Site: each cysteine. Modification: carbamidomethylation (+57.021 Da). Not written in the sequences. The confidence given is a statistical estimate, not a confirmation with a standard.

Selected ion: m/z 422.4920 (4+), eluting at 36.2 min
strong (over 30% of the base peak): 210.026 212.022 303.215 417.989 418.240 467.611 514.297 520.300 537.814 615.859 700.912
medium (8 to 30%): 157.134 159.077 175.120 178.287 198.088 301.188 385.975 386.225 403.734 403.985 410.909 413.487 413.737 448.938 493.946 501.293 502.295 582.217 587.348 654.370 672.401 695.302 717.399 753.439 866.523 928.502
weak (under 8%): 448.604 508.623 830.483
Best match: GAGTGLGVAHLVHVDKR (confidence 0.99)
Modifications: none
Calculated monoisotopic mass: 1685.9325 Da
Precursor error: +3.8 ppm
Backbone bonds with an ion: 14 of 16
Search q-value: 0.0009
Protein match: Glucokinase (glk, P0A6V9)
Position in protein: 134-150
Precursor neutral mass: 1685.939 Da
Termini: one end was not made by the enzyme
Residues the ladder does not order: G1-A2, H13-V14
Peaks accounted for: {"internal GT": 159.077, "y1": 175.120, "y2": 303.215, "y11^3": 410.909, "precursor-H2O^4": 417.989, "y3": 418.240, "y12^3": 448.604, "y12^3+i": 448.938, "y13^3": 467.611, "y14^3": 501.293, "y8^2": 502.295, "y15^3": 520.300, "y9^2": 537.814, "y10^2": 587.348, "y11^2": 615.859, "y5": 654.370, "y12^2": 672.401, "y13^2": 700.912, "y6": 753.439, "y7": 866.523}

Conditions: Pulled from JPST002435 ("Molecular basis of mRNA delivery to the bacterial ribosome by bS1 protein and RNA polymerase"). The sample was sourced from Escherichia coli. Experimental condition: fraction: peptide SEC fraction 10. Protein digestion was performed with trypsin. Instrument: Orbitrap Fusion Lumos; fragmentation: HCD.